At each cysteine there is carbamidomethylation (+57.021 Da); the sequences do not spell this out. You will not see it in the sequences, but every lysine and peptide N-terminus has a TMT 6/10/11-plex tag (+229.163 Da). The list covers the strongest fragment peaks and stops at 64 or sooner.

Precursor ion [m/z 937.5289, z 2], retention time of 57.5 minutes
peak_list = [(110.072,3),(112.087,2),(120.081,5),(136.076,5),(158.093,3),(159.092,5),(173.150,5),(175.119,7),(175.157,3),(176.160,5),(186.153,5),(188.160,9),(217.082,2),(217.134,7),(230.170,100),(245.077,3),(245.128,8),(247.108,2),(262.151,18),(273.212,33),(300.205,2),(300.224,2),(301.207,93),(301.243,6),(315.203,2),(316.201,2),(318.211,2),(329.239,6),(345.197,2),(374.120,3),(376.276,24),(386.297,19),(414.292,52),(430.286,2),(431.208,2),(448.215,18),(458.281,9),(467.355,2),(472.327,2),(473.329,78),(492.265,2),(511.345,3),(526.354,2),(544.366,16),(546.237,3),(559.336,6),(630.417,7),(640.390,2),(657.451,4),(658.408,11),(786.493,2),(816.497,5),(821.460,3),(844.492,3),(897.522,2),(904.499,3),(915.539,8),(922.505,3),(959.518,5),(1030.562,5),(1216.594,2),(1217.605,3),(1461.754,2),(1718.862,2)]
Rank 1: ALPFWN(deam)EEIAPK
Probability: 99%
Other possibilities: none close
Modified residues: deamidation on N6
Formula: C84[13C]8H138N16[15N]2O23
Matched intensity: 78%
Backbone bonds with an ion: 11 of 11
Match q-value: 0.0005
Protein: Phosphoglycerate mutase 2 (Pgam2, O70250)
Residues: 163-174
Fragment matches: 230.170 = cleaved tag; 301.207 = b1; 473.329 = y2; 414.292 = b2; 273.212 = a1; 376.276 = y1; 386.297 = a2; 544.366 = y3; 658.408 = b4; 245.128 = int PF; 915.539 = y6; 217.134 = int PF-28; 630.417 = a4; 959.518 = b6; 1030.562 = y7; 816.497 = a5; 159.092 = Imm-W; 120.081 = Imm-F; 657.451 = y4; 844.492 = b5; 374.120 = int N(deam)EE; 245.077 = int N(deam)E; 511.345 = b3; 546.237 = int PFWN(deam); 1217.605 = b8; 526.354 = y3-18; 786.493 = y5; 431.208 = int PFW; 217.082 = int N(deam)E-28; 897.522 = y6-18

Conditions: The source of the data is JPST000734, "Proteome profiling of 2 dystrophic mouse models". Organism(s): Mus musculus. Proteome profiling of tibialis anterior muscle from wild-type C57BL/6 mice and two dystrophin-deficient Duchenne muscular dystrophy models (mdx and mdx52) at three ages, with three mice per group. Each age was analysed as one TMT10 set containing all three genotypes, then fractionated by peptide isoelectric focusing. Cleavage enzyme: trypsin. Instrument: Q Exactive, HCD.